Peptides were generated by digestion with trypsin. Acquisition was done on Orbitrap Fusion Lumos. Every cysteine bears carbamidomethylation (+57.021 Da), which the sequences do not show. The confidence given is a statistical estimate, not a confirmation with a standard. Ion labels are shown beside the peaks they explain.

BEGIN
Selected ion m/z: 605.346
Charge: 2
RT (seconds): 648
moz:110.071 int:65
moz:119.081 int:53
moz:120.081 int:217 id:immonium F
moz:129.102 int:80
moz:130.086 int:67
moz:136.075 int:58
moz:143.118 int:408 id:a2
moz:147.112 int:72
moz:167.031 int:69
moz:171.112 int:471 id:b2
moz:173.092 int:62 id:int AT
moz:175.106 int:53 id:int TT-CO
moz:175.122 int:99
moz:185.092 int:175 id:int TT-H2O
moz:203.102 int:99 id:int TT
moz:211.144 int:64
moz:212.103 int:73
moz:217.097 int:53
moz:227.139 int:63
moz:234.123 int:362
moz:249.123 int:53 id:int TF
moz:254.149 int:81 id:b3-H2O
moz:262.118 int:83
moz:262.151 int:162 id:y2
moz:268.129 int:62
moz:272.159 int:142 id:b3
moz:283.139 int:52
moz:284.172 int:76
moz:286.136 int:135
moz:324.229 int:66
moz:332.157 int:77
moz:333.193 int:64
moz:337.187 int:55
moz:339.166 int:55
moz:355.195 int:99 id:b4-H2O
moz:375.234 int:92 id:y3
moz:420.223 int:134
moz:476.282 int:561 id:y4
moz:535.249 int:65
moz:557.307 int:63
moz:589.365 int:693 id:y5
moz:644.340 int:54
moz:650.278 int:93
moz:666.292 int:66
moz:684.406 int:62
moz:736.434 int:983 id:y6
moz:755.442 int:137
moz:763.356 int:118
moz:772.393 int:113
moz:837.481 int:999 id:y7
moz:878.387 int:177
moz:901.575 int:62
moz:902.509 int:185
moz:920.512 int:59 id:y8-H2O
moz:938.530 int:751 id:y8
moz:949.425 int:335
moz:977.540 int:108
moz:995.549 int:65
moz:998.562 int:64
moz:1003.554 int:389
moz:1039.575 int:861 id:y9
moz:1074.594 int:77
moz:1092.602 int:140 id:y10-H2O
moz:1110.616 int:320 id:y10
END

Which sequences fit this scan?
VATTTFITLSR
Chance of being right: 0.99

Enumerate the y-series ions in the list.
y2, y3, y4, y5, y6, y7, y8, y9 and y10.

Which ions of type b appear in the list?
b2 and b3.